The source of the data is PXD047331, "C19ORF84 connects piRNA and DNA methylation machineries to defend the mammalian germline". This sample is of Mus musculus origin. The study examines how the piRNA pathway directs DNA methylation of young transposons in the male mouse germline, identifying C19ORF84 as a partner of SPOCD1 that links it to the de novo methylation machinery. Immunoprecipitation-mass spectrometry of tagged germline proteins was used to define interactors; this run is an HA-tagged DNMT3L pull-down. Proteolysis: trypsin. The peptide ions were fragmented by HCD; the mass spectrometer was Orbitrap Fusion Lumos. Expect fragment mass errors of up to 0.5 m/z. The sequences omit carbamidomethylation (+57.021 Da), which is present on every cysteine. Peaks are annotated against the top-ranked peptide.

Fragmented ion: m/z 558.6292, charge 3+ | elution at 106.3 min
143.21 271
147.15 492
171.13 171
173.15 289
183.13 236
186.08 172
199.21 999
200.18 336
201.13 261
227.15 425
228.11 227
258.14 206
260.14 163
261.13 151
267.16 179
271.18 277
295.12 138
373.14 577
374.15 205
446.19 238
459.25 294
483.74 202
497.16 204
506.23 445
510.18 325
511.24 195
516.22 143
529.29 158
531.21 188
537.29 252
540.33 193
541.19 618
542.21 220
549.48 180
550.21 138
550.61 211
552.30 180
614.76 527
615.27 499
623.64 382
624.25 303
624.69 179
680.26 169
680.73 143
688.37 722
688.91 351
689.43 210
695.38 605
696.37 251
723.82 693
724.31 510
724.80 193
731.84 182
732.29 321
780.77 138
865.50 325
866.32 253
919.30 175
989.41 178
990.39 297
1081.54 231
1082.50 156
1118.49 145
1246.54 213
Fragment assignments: [(688.37, "y12 2+"), (541.19, "y10 2+"), (695.38, "y6"), (373.14, "y3"), (614.76, "y11 2+"), (147.15, "y1"), (510.18, "y4"), (865.50, "y8"), (271.18, "a4"), (696.37, "y6 iso1"), (446.19, "b5"), (1081.54, "y10"), (374.15, "y3 iso1"), (497.16, "y13 3+"), (483.74, "y9 2+"), (186.08, "b3"), (260.14, "y2"), (1082.50, "y10 iso1"), (516.22, "y14 3+")]
Possible identities: {"AGGLM[Oxidation]FN[Deamidated]TGIGQHILK": 0.95}
PTMs: oxidation on M5 and deamidation on N7; Elemental formula: C74H120N20O22S; Monoisotopic mass: 1672.8607 Da; Matched intensity: 35%; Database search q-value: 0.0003; From protein: Dimethyladenosine transferase (Dimt1, Q9D0D4); Precursor neutral mass: 1672.866 Da; Residues whose order the peaks leave open: A1-G2, G9-I10, G11-Q12